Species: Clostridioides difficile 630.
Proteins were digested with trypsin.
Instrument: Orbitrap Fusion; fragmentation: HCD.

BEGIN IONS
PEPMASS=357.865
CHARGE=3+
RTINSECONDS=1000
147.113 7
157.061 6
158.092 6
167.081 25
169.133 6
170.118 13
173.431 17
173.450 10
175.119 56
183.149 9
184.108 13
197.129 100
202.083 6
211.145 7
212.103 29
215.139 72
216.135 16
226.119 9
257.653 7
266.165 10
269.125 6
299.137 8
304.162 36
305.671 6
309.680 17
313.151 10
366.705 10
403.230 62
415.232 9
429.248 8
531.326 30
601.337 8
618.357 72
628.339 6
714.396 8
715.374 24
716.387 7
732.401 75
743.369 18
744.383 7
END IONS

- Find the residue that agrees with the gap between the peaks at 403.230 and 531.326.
  Difference 128.096, in line with lysine (K) (residue mass 128.095).

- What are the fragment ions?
  175.119 y(1) +R, 304.162 y(2) +E, 403.230 y(3) +V, 531.326 y(4) +K, 266.165 y(4)^2, 618.357 y(5) +S, 309.680 y(5)^2, 732.401 y(6) +N, 366.705 y(6)^2, 415.232 y(7)^2 +P, 158.092 y(1)-NH3, 257.653 y(4)-NH3^2, 601.337 y(5)-NH3, 714.396 y(6)-H2O, 715.374 y(6)-NH3, 215.139 a(2), 183.149 internal IP-CO, 184.108 internal PN-CO, 202.083 internal NS, 211.145 internal IP, 212.103 internal PN, 216.135 internal SK, 299.137 internal PNS, 429.248 internal NSKV

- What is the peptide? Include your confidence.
  EIPNSKVER [very high]

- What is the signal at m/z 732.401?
  m/z: 732.401 | Ion: y(6) | Description: the last 6 residues (NSKVER), charge 1+

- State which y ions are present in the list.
  y1, y2, y3, y4, y5, y6 and y7.

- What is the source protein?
  Glycosyltransferase (CD630_02400, Q18CX6), residues 381 to 389.

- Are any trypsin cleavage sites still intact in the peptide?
  The sequence shows 1: after K6.